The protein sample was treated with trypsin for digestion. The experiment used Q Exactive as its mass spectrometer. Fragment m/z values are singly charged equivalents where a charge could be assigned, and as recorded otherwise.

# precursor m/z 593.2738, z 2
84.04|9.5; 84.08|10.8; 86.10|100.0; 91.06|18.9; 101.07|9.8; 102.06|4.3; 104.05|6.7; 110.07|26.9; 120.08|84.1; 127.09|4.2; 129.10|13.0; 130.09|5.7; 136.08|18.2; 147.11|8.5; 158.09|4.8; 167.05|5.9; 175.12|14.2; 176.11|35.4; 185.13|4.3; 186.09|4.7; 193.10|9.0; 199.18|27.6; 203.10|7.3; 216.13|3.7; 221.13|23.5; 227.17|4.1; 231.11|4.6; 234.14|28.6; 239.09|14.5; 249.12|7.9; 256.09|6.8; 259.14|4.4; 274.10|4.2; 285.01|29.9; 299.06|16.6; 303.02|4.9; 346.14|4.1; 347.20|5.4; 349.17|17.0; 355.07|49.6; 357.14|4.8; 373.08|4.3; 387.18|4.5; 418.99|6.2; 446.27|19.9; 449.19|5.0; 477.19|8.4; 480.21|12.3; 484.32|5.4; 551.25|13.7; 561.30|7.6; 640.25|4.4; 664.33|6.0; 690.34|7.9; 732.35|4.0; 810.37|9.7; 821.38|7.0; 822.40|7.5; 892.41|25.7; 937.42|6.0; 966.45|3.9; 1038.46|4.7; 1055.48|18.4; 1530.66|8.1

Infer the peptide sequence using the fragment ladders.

The neutral mass of the precursor (m/z 593.2738, 2+) is 1184.533 Da.

y series, C-terminal residue first, counted from water plus a proton (19.018):
y1 147.11: +128.09 = K
y2 234.14: +87.03 = S
y3 349.17: +115.03 = perhaps D
y4 480.21: +131.04 = M
y5 551.25: +71.04 = A
y6 664.33: +113.08 = L/I
y8 822.40: +158.07 = a gap (could be A + S, or G + T, in either order)
y9 937.42: +115.02 = D
y10 1038.46: +101.04 = T
Last y -> MH+ (whole peptide): 147.08 = F

These singly charged ions give only part of the sequence: FTD[158.07]LAM[115.03]SK. Mass does not tell L from I, so L stands for either.

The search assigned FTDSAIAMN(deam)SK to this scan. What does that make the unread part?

158.07 Da is SA, whose residues add up to 158.069.
115.03 Da is N(deam), whose residues add up to 115.027.
Total: 1184.538 Da calculated, 1184.533 Da from the precursor.

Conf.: 0.99
Peak identities: 147.11: y1; 234.14: y2; 349.17: y3; 480.21: y4; 551.25: y5; 664.33: y6; 822.40: y8; 937.42: y9; 1038.46: y10; 249.12: b2; 129.10: y1-H2O; 130.09: y1-NH3; 216.13: y2-H2O; 231.11: b2-H2O; 346.14: b3-H2O; 221.13: a2; 256.09: internal DSA-H2O; 274.10: internal DSA; 387.18: internal DSAI; 84.08: immonium K-NH3; 86.10: immonium L/I; 104.05: immonium M; 120.08: immonium F